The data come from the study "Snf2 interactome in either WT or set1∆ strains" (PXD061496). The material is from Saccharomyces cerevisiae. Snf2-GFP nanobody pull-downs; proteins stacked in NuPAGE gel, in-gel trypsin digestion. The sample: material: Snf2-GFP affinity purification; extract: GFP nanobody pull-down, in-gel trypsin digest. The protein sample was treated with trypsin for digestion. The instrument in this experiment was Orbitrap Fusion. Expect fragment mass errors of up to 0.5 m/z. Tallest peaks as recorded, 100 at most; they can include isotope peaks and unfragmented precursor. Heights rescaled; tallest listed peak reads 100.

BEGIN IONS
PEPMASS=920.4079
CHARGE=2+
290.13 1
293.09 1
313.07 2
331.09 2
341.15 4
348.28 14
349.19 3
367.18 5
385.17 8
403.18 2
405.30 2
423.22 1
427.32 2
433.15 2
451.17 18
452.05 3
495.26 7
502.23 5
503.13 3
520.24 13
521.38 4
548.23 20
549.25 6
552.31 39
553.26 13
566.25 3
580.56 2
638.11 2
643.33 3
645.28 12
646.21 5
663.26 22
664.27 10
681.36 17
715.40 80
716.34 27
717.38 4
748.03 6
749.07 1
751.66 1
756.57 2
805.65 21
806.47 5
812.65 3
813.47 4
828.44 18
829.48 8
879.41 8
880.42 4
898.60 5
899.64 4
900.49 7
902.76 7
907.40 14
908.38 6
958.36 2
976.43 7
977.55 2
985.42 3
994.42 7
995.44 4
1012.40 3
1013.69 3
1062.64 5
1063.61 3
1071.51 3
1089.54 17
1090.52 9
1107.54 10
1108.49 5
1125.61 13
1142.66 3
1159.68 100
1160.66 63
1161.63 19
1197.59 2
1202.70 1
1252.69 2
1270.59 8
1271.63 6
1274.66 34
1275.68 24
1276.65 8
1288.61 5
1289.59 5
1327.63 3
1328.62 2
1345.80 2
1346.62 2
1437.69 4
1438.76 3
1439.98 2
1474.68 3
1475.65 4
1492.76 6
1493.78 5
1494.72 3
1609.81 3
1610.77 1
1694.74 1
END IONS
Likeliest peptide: ETN(deam)GYDPFSIYGFSNK
Assignment confidence: 0.98
Modified residues: deamidation on N3
Formula: C84H114N18O29
Theoretical neutral mass: 1838.7999 Da
Error: +0.7 ppm
Explained intensity: 70%
Source protein: SWI/SNF chromatin-remodeling complex subunit SNF5 (SNF5, P18480)
Labelled peaks:
348.28 → y3
495.26 → y4
552.31 → y5
715.40 → y6
828.44 → y7
1062.64 → y9
1159.68 → y10
580.56 → y10++
1274.66 → y11
1437.69 → y12
748.03 → y13++
1609.81 → y14
805.65 → y14++
403.18 → b4
566.25 → b5
681.36 → b6
1012.40 → b9
1125.61 → b10
1288.61 → b11
1492.76 → b13
1142.66 → y10-NH3
385.17 → b4-H2O
548.23 → b5-H2O
663.26 → b6-H2O
907.40 → b8-H2O
994.42 → b9-H2O
1107.54 → b10-H2O
1270.59 → b11-H2O
1327.63 → b12-H2O
1474.68 → b13-H2O
1475.65 → b13-NH3
553.26 → y5 iso1
716.34 → y6 iso1
829.48 → y7 iso1
1063.61 → y9 iso1
1160.66 → y10 iso1
1275.68 → y11 iso1
1289.59 → b11 iso1
1438.76 → y12 iso1
1493.78 → b13 iso1
1610.77 → y14 iso1